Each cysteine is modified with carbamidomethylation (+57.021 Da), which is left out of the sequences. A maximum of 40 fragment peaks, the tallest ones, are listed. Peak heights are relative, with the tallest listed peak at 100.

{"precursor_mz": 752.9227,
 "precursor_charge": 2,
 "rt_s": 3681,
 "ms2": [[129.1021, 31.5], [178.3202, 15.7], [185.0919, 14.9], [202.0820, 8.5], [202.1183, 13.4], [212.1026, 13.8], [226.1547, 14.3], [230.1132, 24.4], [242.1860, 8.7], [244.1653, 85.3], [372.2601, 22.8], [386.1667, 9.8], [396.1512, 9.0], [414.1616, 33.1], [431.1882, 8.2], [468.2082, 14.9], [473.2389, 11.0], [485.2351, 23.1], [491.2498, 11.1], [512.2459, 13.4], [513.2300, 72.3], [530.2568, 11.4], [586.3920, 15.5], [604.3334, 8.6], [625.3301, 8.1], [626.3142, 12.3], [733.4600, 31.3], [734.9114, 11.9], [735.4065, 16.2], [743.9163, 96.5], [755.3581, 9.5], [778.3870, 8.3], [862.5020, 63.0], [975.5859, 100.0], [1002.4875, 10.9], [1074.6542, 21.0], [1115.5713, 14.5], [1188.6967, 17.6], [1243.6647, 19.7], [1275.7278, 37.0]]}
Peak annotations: 129.1021 (y1-H2O), 202.0820 (int. SN), 202.1183 (a2), 212.1026 (b2-H2O), 226.1547 (y2-H2O), 230.1132 (b2), 242.1860 (int. LK), 244.1653 (y2), 372.2601 (y3), 414.1616 (b4-NH3), 431.1882 (b4), 491.2498 (int. IEFT), 512.2459 (b5-H2O), 513.2300 (b5-NH3), 530.2568 (b5), 586.3920 (y5), 625.3301 (b6-H2O), 626.3142 (b6-NH3), 733.4600 (y6), 743.9163 (parent-H2O^2), 755.3581 (b7-NH3), 862.5020 (y7), 975.5859 (y8), 1002.4875 (b9-H2O), 1074.6542 (y9), 1115.5713 (b10-H2O), 1188.6967 (y10), 1243.6647 (b11-H2O), 1275.7278 (y11)
Leading candidate: QTSNVIEFTLKPK
Estimated confidence: firm, 99%
Other contenders: none
PTMs: none | Monoisotopic mass: 1503.8297 Da | Matched intensity: 85% | Bonds covered: 9 of 12 | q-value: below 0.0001 | Neutral mass: 1503.831 Da

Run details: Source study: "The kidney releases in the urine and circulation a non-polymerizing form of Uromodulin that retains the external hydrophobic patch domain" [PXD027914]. Sample details: organism: Homo sapiens; method: Orbitrap Fusion Lumos, trypsin digest, EThcD. Proteolysis: trypsin. Fragmentation = HCD.